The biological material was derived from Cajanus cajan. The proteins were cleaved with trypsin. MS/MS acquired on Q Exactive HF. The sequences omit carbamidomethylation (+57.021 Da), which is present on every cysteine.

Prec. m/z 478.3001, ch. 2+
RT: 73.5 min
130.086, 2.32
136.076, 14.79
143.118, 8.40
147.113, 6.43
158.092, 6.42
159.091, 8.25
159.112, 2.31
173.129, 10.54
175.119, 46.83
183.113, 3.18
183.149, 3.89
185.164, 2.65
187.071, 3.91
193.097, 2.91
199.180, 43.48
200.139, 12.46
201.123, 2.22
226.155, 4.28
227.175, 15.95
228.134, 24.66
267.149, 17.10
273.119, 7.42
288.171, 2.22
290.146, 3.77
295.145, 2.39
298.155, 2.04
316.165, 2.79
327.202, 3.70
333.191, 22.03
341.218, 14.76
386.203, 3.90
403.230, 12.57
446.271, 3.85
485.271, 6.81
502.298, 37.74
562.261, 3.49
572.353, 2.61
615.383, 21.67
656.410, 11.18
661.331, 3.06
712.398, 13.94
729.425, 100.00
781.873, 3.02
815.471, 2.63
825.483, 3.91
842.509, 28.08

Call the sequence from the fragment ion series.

Precursor neutral mass is 954.586 Da (m/z 478.3001, charge state 2+).

In the y series, reading runs from the C-terminus and begins at water plus a proton (19.018):
y1 175.119: +156.101 = R
y2 290.146: +115.027 = D
y3 403.230: +113.084 = L/I
y4 502.298: +99.068 = V
y5 615.383: +113.085 = L/I
y6 729.425: +114.042 = N
y7 842.509: +113.084 = L/I
Step from the final y ion to the whole peptide (MH+): 113.08 = L/I

b ladder, read from the N-terminal end, beginning with a proton (1.007):
b2 227.175: +226.168 = a gap consistent with L/I + L/I
b3 341.218: +114.043 = N

With a calculated mass of 954.586 Da, ILNIVLDR is the matched peptide. The steps do not tell L from I, so the letters chosen there are not shown by the ladders.

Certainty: almost certain, 99%
Peak labels: 729.425 = y6, 175.119 = y1, 199.180 = a2, 502.298 = y4, 842.509 = y7, 228.134 = internal-LN, 615.383 = y5, 227.175 = b2, 341.218 = b3, 712.398 = y6-NH3, 403.230 = y3, 200.139 = internal-LN-CO, 273.119 = y2-NH3, 485.271 = y4-NH3, 158.092 = y1-NH3, 825.483 = y7-NH3, 386.203 = y3-NH3, 290.146 = y2, 327.202 = internal-NIV